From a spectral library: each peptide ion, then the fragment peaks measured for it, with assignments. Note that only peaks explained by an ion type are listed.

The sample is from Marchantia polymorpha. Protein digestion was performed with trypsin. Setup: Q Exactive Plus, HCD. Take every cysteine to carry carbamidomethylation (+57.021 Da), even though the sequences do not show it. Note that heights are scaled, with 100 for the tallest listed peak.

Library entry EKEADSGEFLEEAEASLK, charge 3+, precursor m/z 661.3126
102.055 <29> [a1]
120.081 <100> [imm(F)]
129.102 <19> [y1-H2O]
130.086 <6> [y1-NH3]
147.113 <15> [y1]
187.071 <7> [AD internal]
201.087 <9> [EA internal]
215.139 <7> [LE-CO internal]
233.164 <13> [FL-CO internal]
240.134 <10> [b2-H2O]
241.081 <6> [EE-H2O internal]
243.133 <12> [LE internal]
259.092 <4> [EE internal]
260.196 <10> [y2]
261.159 <5> [FL internal]
272.123 <4> [AEA internal]
274.102 <5> [ADS internal]
312.118 <7> [EEA-H2O internal]
330.128 <6> [EEA internal]
347.227 <21> [y3]
369.175 <4> [b3-H2O]
418.264 <23> [y4]
440.213 <6> [b4-H2O]
529.292 <4> [y5-H2O]
547.306 <20> [y5]
555.239 <8> [b5-H2O]
573.249 <5> [b5]
618.344 <38> [y6]
642.267 <4> [b6-H2O]
699.288 <4> [b7-H2O]
717.299 <4> [b7]
729.377 <9> [y7-H2O]
747.387 <51> [y7]
828.330 <14> [b8-H2O]
846.344 <33> [b8]
858.417 <18> [y8-H2O]
876.428 <80> [y8]
965.411 <4> [a9]
975.403 <16> [b9-H2O]
989.515 <19> [y9]
993.413 <28> [b9]
1106.499 <8> [b10]
ID confidence: 99%

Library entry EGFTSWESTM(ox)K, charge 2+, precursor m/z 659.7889
120.081 <100> [imm(F)]
129.102 <10> [y1-H2O]
147.113 <13> [y1]
159.076 <10> [a2]
159.091 <7> [imm(W)]
169.060 <9> [b2-H2O]
187.071 <24> [b2]
288.134 <16> [GFT-H2O internal]
294.148 <13> [y2]
306.143 <6> [GFT internal]
316.129 <12> [b3-H2O]
334.140 <7> [b3]
395.197 <8> [y3]
417.176 <16> [b4-H2O]
418.229 <11> [y4-CH4SO]
482.228 <23> [y4]
547.272 <10> [y5-CH4SO]
611.271 <22> [y5]
733.350 <18> [y6-CH4SO]
797.348 <27> [y6]
820.381 <22> [y7-CH4SO]
884.381 <40> [y7]
921.431 <18> [y8-CH4SO]
985.430 <21> [y8]
ID confidence: 90%

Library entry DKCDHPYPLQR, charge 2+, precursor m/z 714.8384
110.071 <12> [imm(H)]
175.119 <32> [y1]
226.118 <5> [b2-H2O]
404.160 <8> [b3]
455.748 <16> [y7++]
513.314 <26> [y4]
519.186 <17> [b4]
593.274 <19> [y9++]
628.250 <18> [a5]
656.244 <35> [b5]
657.329 <28> [y10++]
676.378 <8> [y5]
705.826 <42> [prec-H2O++]
773.427 <100> [y6]
910.489 <25> [y7]
916.362 <18> [b7]
1025.512 <10> [y8]
ID confidence: 99%

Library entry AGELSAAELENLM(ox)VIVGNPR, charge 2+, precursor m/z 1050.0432
102.055 <7> [imm(E)]
129.066 <9> [b2]
175.118 <13> [y1]
187.071 <9> [GE internal]
230.113 <8> [a3]
243.133 <11> [EL internal]
255.145 <7> [y2-NH3]
258.108 <39> [b3]
272.171 <61> [y2]
300.156 <13> [GEL internal]
343.198 <11> [a4]
371.191 <11> [b4]
386.215 <17> [y3]
440.212 <7> [b5-H2O]
443.235 <100> [y4]
458.220 <10> [b5]
511.248 <16> [b6-H2O]
529.262 <15> [b6]
542.302 <67> [y5]
582.283 <14> [b7-H2O]
600.304 <15> [b7]
655.390 <51> [y6]
711.338 <14> [b8-H2O]
729.342 <24> [b8]
754.462 <27> [y7]
837.488 <10> [y8-CH4SO]
842.415 <10> [b9]
901.496 <23> [y8]
971.465 <8> [b10]
1014.572 <14> [y9]
1064.626 <18> [y10-CH4SO]
1085.497 <8> [b11]
1128.620 <38> [y10]
1198.598 <15> [b12]
1257.659 <50> [y11]
1306.744 <14> [y12-CH4SO]
1370.749 <42> [y12]
1499.782 <36> [y13]
1570.819 <30> [y14]
1641.840 <10> [y15]
1728.890 <13> [y16]
ID confidence: 99%